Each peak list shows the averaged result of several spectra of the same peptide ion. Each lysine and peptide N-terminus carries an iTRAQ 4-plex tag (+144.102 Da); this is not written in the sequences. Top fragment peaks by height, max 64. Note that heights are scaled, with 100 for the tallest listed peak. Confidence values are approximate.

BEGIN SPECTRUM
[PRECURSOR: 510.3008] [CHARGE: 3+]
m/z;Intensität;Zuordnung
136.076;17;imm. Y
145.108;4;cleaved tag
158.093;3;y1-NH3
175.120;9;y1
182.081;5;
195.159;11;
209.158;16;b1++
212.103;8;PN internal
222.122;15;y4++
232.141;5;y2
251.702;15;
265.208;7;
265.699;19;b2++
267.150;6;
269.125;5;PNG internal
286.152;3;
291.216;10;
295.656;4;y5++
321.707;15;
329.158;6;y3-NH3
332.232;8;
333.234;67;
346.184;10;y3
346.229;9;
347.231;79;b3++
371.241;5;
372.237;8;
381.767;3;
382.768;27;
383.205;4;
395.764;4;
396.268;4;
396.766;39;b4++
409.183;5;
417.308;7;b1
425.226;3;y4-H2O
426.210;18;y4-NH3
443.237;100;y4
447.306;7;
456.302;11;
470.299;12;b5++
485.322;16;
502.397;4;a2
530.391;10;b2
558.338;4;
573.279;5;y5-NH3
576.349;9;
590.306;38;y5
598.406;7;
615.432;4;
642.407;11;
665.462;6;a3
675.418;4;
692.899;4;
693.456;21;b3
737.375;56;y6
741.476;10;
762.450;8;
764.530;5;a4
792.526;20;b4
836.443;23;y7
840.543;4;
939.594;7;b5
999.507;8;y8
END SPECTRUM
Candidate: KIYVFFPNGR [almost certain]
Backbone bonds with an ion: 9 of 9

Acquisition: The sample was sourced from Plasmodium falciparum. Fragmentation type: HCD.